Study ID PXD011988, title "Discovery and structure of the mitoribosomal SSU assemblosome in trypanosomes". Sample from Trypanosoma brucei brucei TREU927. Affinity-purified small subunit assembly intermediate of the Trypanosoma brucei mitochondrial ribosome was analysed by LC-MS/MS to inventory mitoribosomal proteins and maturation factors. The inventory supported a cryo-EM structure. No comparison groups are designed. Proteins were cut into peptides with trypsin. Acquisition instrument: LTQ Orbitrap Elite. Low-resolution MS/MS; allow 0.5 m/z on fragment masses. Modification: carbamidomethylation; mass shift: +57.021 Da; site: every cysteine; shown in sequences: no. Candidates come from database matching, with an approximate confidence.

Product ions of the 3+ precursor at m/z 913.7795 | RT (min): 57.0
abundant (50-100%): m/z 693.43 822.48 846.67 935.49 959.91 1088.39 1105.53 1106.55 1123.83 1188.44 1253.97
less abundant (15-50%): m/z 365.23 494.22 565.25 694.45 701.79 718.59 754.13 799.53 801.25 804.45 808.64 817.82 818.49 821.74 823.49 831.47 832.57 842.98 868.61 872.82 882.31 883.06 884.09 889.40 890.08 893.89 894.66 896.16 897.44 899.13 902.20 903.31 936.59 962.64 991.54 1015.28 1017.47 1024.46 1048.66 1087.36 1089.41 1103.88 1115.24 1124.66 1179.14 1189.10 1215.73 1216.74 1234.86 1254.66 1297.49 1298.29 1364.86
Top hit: YKIEPMAESDTVAAQGLLEQAEMSK [99%]
Calculated monoisotopic mass: 2738.3143 Da; Precursor error: +0.9 ppm; Bond coverage: 14 of 24; Measured neutral mass: 2738.317 Da; Order not shown by the fragments: Y1-E4, P5-E8, S9-A13
Peak labels: y3 = 365.23, y4 = 494.22, y5 = 565.25, y6 = 693.43, y6 iso1 = 694.45, b13++ = 718.59, b14++ = 754.13, y7-H2O = 804.45, b15++ = 817.82, y7 = 822.48, y7 iso1 = 823.49, b16++ = 846.67, y17++ = 889.40, b17++ = 903.31, y8 = 935.49, y8 iso1 = 936.59, b18++ = 959.91, b8 = 962.64, b19-H2O++ = 1015.28, b19++ = 1024.46, y9 = 1048.66, b20++ = 1088.39, y21++ = 1103.88, y10 = 1105.53, y10 iso1 = 1106.55, b21++ = 1123.83, b22-H2O++ = 1179.14, b22++ = 1188.44, y23-H2O++ or y11-H2O = 1215.73, b23++ = 1253.97, b24++ = 1297.49